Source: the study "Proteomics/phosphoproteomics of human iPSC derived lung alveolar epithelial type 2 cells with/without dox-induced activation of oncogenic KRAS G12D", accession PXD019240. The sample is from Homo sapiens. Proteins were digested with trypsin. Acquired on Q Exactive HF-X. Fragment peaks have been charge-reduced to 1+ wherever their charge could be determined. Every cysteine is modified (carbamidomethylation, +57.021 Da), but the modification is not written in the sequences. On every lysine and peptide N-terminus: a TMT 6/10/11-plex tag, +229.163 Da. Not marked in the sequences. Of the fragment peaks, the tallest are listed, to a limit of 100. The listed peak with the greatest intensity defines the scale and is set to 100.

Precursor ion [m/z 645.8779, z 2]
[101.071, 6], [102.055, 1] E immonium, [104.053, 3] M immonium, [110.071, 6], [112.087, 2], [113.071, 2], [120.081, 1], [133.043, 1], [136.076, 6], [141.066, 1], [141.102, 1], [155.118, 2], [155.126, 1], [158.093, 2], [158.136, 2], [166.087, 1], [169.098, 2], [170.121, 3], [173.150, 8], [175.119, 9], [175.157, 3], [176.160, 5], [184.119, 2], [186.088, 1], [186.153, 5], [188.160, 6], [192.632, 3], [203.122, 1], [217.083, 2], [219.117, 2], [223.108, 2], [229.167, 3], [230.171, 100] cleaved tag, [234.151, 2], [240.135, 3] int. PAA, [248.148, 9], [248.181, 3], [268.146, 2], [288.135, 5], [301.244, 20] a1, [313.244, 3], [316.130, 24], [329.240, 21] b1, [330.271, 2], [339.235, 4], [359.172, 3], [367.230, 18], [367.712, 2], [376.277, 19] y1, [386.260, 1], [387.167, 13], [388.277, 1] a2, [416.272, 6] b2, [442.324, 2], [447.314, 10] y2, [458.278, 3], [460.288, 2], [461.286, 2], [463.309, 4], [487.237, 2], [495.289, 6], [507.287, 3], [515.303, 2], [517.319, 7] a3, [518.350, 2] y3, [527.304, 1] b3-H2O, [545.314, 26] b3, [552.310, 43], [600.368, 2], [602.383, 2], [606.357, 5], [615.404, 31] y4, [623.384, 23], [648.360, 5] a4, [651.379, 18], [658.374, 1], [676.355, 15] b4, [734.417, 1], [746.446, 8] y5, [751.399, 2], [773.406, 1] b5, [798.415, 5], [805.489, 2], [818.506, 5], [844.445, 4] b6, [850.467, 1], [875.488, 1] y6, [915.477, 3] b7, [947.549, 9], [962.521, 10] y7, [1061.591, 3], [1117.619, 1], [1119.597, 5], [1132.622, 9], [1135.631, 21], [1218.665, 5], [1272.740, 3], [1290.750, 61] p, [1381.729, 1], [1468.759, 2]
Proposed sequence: VSEMPAAK (0.99)
Error: -0.5 ppm
Protein match: General transcription factor IIF subunit 1 (GTF2F1, P35269)
Neutral mass: 1289.741 Da
Residues whose order the peaks leave open: none